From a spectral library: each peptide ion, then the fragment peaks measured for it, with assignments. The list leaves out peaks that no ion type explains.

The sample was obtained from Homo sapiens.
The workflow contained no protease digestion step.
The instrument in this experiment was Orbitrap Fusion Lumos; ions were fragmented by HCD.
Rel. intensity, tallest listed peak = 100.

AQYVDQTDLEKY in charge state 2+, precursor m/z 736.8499
200.103:100 b2+
1273.595:74 y10+
1011.463:66 y8+
183.077:47 b2-NH3+
1110.531:46 y9+
363.167:38 b3+
310.176:23 y2+
136.076:22 immonium Y
235.144:21 internal-YV-CO
263.139:20 internal-YV
217.082:15 internal-TD
768.378:14 y6+
879.413:13 y7-NH3+
460.167:12 internal-DQTD
896.442:11 y7+
439.219:10 y3+
1256.586:9 y10-H2O+ iso1
552.306:9 y4+
1092.525:9 y9-H2O+
667.328:8 y5+
244.093:7 internal-DQ
994.451:7 y8-H2O+ iso1
229.119:7 internal-DL
993.454:6 y8-H2O+
878.428:6 y7-H2O+
1255.583:6 y10-H2O+
ID confidence: 99%

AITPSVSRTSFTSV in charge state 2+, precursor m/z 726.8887
1167.600:100 y11+
185.128:37 b2+
157.134:34 a2+
584.304:33 y11++
1070.548:26 y10+
1268.646:24 y12+
205.118:24 y2+
884.447:21 y8+
286.176:16 b3+
983.516:12 y9+
120.081:8 immonium F
1248.659:7 b12+
189.087:7 internal-TS
866.436:6 y8-H2O+
306.166:5 y3+
1149.590:5 y11-H2O+
199.108:4 internal-TP
575.301:4 y11-H2O++
1147.611:4 b11+
1119.608:4 a11+
185.092:4 internal-PS
215.139:4 internal-IT
187.108:4 y2-H2O+
171.076:4 internal-TS-H2O
795.436:3 b8-NH3+
268.166:3 b3-H2O+
171.113:3 internal-TP-CO
797.411:3 y7+
717.880:3 precursor-H2O++
286.139:3 internal-TPS
ID confidence: 99%

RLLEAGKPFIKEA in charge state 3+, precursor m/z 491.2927
640.378:100 b6+
768.473:82 b7+
352.702:62 y6++
704.398:58 y6+
201.087:46 y2-H2O+
512.319:45 b4+
583.357:37 b5+
245.128:35 internal-PF
186.124:30 internal-GK
347.192:25 y3+
627.390:21 b11++
358.213:20 internal-PFI
612.384:20 a6+
615.350:20 internal-PFIKE
563.343:19 b10++
217.134:18 internal-PF-CO
120.081:16 immonium F
607.350:16 y5+
460.277:14 y4+
242.186:14 internal-IK
486.308:13 internal-KPFI
383.276:12 b3+
555.362:12 a5+
506.801:11 b9++
433.265:9 b8++
622.369:7 b6-H2O+
554.338:7 b10-H2O++
485.618:7 precursor-NH3+++
686.388:6 y6-H2O+
518.298:6 internal-FIKE
ID confidence: 99%